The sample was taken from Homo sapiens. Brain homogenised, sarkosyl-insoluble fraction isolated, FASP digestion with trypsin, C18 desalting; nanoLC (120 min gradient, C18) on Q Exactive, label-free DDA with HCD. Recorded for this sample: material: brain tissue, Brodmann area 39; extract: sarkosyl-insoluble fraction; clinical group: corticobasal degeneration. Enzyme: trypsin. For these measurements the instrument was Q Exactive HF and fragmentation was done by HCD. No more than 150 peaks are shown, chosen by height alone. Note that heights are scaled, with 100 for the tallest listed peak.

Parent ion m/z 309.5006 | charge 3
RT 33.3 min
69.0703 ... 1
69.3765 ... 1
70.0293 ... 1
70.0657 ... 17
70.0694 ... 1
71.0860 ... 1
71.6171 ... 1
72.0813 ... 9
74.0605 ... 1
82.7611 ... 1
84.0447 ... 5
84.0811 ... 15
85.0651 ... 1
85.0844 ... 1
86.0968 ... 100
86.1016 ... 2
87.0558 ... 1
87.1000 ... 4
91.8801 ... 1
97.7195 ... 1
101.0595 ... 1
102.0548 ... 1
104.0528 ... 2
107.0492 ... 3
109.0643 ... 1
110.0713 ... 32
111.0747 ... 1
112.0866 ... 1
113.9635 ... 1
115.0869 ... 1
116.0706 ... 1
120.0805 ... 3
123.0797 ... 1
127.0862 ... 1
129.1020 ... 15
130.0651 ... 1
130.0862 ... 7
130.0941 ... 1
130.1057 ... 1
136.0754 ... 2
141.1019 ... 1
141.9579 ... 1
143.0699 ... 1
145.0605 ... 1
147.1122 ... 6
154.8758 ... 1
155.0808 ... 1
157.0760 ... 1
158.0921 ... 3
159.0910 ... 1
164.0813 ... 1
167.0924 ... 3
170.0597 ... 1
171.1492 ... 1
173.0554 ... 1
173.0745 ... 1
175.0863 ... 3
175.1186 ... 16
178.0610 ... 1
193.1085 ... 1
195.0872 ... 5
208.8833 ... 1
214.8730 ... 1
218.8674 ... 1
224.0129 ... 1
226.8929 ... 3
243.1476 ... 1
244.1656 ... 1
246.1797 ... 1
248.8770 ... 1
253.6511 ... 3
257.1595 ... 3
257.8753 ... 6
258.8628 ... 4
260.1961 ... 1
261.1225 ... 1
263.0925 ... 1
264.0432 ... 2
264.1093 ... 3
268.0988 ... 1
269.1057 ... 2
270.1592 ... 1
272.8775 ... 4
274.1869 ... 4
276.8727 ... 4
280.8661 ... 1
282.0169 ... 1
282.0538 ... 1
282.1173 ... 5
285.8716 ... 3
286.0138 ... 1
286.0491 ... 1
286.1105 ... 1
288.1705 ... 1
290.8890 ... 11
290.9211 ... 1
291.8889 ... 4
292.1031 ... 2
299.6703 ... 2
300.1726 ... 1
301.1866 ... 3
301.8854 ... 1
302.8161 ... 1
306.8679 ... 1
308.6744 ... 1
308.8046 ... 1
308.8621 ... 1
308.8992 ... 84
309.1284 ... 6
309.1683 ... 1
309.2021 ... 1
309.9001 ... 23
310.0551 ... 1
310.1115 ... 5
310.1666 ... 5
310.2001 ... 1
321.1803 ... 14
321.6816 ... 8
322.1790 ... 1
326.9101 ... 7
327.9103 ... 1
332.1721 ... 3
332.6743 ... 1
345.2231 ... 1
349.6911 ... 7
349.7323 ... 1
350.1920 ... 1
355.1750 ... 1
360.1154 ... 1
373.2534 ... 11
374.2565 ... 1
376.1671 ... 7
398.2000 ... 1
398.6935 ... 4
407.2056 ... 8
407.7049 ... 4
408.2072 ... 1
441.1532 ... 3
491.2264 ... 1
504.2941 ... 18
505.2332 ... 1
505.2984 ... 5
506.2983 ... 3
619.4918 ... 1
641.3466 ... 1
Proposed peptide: LDGHMVVR
Posterior probability: 99%
PTMs: none
Molecular formula: C39H67N13O11S
Theoretical neutral mass: 925.4804 Da
Mass error: -0.4 ppm
Intensity explained: 45%
Bonds covered: 7 of 7
From protein: Neural cell adhesion molecule 1 (NCAM1, P13591)
Location: 365-372
Organism: Homo sapiens
Precursor neutral mass: 925.480 Da
Peptide ends: one end was not made by the enzyme
Order taken from the database: none
Interpreted peaks: imm. V = 72.08; imm. L/I = 86.10; imm. L/I 13C = 87.10; imm. M = 104.05; imm. H = 110.07; imm. H 13C = 111.07; imm. R-NH3 = 112.09; int(DG-CO) = 145.06; y1-NH3 = 158.09; int(GH-CO) = 167.09; int(DG) = 173.06; y1 = 175.12; int(GH) = 195.09; y2-NH3 = 257.16; int(HM) = 269.11; y2 = 274.19; int(DGH) = 310.11; y5++ = 321.18; y5++ 13C = 321.68; y6++ = 349.69; y6++ 13C = 350.19; y3 = 373.25; y3 13C = 374.26; y7-H2O++ = 398.20; y7-NH3++ = 398.69; y7++ = 407.21; y7++ 13C = 407.70; y7++ 13C2 = 408.21; int(DGHM) = 441.15; y4 = 504.29; y4 13C = 505.30; y4 13C2 = 506.30